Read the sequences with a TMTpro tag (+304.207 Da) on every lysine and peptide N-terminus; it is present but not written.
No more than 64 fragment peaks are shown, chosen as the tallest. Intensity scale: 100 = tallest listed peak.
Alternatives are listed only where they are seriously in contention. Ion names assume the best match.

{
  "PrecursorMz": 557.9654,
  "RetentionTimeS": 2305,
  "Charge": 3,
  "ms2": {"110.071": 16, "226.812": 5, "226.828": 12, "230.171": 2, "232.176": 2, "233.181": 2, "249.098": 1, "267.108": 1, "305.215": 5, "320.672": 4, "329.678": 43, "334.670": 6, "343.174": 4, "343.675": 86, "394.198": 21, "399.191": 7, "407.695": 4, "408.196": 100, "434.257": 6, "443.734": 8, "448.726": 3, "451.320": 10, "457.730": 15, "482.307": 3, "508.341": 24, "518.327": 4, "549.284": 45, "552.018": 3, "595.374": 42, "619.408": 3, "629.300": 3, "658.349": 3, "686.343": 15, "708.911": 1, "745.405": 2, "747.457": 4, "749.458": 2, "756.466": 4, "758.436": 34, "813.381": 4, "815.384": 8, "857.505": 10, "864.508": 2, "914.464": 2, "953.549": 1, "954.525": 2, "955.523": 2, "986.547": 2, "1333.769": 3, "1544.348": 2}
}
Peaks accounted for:
- Imm-H, 110.07
- HE-H2O internal, 249.10
- HE internal, 267.11
- tag ion, 305.22
- b3-H2O^2, 334.67
- b3^2, 343.68
- b4-H2O^2, 399.19
- b4^2, 408.20
- b1, 434.26
- b5-H2O^2, 448.73
- y1, 451.32
- b5^2, 457.73
- y2, 508.34
- b2, 549.28
- y3, 595.37
- a3, 658.35
- b3, 686.34
- y4, 758.44
- b4, 815.38
- y5, 857.51
- y6, 986.55
First choice: EDHEVYSGK
Confidence: 0.99
Theoretical neutral mass: 1670.8761 Da
Precursor mass error: -1.0 ppm
Intensity explained: 74%
Cleavages seen: 8 of 8
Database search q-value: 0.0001
Protein's organism: Bdellovibrio bacteriovorus
Precursor neutral mass: 1670.874 Da
Order not fixed by the main ion series: none

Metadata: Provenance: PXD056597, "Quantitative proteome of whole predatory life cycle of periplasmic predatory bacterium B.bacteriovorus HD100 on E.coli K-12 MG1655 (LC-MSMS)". Biological source: Bdellovibrio bacteriovorus HD100. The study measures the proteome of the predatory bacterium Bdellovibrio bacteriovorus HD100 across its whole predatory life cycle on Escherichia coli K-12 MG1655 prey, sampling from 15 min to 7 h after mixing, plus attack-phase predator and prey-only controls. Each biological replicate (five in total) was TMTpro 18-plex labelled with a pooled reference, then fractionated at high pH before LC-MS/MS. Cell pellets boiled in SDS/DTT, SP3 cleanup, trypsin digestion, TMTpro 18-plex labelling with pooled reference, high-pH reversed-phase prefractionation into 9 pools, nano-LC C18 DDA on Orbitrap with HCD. Sample details: strain: HD100 and K-12 MG1655; material: cell pellet; genotype: wild type; medium: Ca/HEPES buffer. Protease for the digest: trypsin. What were the spectra measured on? Orbitrap Fusion Lumos.